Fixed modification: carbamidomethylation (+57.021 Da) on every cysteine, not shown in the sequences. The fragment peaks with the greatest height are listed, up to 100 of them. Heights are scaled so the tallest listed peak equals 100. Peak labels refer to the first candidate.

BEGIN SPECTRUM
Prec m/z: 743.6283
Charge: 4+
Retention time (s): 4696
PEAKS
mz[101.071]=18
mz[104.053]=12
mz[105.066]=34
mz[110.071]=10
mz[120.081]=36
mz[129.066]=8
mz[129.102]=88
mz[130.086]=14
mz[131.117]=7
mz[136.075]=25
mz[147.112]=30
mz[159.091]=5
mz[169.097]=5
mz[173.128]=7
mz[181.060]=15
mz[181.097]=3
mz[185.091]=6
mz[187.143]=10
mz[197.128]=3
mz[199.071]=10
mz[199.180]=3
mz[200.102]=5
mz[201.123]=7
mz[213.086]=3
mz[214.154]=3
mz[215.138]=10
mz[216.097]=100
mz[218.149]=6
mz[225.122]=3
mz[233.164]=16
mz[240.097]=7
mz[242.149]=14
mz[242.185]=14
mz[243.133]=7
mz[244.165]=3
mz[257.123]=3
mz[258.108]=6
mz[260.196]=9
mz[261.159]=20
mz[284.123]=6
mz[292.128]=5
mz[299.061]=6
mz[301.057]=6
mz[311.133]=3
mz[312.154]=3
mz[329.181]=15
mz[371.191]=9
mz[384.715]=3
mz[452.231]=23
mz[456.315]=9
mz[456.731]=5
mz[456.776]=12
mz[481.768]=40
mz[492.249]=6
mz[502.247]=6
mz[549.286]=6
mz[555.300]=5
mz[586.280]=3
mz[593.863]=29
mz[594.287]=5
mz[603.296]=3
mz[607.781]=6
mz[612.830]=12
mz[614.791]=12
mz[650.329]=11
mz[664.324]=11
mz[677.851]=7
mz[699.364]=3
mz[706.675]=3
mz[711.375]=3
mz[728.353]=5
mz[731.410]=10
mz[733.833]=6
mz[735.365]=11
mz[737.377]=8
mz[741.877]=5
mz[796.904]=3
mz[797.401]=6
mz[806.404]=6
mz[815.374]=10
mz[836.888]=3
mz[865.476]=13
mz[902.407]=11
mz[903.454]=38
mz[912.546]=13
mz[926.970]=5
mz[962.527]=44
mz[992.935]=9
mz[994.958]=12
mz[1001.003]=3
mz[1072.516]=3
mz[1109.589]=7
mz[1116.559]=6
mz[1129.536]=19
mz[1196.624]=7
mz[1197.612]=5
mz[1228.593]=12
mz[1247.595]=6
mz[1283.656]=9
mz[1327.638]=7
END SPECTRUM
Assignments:
101.071  imm. Q
110.071  imm. H
120.081  imm. F
129.102  y1-H2O+
130.086  y1-NH3+
136.075  imm. Y
147.112  y1+
187.143  y3++
199.071  b2-NH3+
216.097  b2+
242.185  y2-H2O+
260.196  y2+
312.154  b3-NH3+
329.181  b3+
371.191  internal QIE
384.715  y6++
481.768  y8++
555.300  y9++
586.280  b5+
677.851  y12++
699.364  b6+
741.877  y13++
796.904  y14-H2O++
797.401  y14-NH3++
865.476  y7+
962.527  y8+
1072.516  y18++
1109.589  y9+
1196.624  y10+
1197.612  b10+
1283.656  y11+
Shortlist:
1) SQIEQLKQQNYQQASSFPPHEELLK via the M+1 peak, probability 90%
Mods: none; Chemical formula: C131H204N36O43; Theoretical neutral mass: 2969.4883 Da; Bond coverage: 17 of 24; Protein: Kinectin (KTN1, Q86UP2); Taxon: Homo sapiens; Order taken from the database: S1-Q2, E4-Q5, Q8-N10, Y11-Q12, H20-E22

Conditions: Sample from Homo sapiens. Experimental condition: method: strong cation exchange fractionation; extract: strong cation exchange peptide fraction; fraction: SCX fraction X. Cleaved with trypsin. Ion dissociation was performed by HCD.